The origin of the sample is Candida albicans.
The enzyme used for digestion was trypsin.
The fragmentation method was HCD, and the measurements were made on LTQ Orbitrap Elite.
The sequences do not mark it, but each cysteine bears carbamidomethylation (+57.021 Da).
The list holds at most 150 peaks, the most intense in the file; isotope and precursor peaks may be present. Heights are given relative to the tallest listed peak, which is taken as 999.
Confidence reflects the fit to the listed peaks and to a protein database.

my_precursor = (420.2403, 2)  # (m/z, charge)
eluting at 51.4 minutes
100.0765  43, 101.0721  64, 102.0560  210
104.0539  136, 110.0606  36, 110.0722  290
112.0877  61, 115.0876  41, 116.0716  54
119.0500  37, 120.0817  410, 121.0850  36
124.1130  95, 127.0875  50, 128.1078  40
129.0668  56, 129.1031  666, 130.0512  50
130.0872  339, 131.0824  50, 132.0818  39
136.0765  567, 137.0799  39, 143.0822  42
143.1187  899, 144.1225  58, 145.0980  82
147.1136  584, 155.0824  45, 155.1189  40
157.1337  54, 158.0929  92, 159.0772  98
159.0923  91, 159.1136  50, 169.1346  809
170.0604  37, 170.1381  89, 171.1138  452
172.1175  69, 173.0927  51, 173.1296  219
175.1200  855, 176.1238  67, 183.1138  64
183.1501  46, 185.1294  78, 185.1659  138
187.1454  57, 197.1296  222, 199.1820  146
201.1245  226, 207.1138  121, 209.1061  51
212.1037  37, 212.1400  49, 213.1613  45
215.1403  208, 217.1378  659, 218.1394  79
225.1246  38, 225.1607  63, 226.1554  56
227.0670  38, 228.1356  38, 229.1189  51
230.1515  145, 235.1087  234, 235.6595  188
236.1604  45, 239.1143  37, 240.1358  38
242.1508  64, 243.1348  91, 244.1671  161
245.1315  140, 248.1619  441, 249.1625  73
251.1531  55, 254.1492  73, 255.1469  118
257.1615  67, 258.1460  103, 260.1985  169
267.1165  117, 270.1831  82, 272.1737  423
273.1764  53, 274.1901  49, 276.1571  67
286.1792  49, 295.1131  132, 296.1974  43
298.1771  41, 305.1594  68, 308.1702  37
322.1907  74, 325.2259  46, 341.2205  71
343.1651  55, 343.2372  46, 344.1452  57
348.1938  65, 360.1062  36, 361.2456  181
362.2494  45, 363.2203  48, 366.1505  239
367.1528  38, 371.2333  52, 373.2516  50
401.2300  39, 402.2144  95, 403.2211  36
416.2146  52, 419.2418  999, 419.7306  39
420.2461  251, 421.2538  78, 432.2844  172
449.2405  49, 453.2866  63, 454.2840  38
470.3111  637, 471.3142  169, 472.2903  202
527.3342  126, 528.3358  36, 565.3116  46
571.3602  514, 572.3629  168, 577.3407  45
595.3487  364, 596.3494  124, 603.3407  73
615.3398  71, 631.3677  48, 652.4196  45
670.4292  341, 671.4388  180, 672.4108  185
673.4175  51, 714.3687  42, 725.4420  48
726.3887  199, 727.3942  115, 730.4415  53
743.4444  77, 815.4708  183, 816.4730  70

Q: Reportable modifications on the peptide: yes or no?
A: None.

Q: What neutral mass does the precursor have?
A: The value is 838.466 Da, the product of (m/z − 1.00728) and 2.

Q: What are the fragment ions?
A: 104.0539 = immonium M; 129.1031 = y1-H2O; 130.0872 = y1-NH3; 136.0765 = immonium Y; 137.0799 = immonium Y isotope; 147.1136 = y1; 217.1378 = a2; 218.1394 = a2 isotope; 230.1515 = y2-H2O; 245.1315 = b2; 248.1619 = y2; 249.1625 = y2 isotope; 286.1792 = internal ALT; 298.1771 = y5++; 343.2372 = y3-H2O; 348.1938 = internal YAL; 361.2456 = y3; 362.2494 = y3 isotope; 366.1505 = internal MYA; 367.1528 = internal MYA isotope; 432.2844 = y4; 449.2405 = internal YALT; 577.3407 = y5-H2O; 595.3487 = y5; 596.3494 = y5 isotope; 726.3887 = y6; 727.3942 = y6 isotope

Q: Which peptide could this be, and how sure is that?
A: {"IMYALTK": 0.99}

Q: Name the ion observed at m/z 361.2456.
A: m/z 361.2456 corresponds to y3, i.e. the last 3 residues (LTK), charge 1+.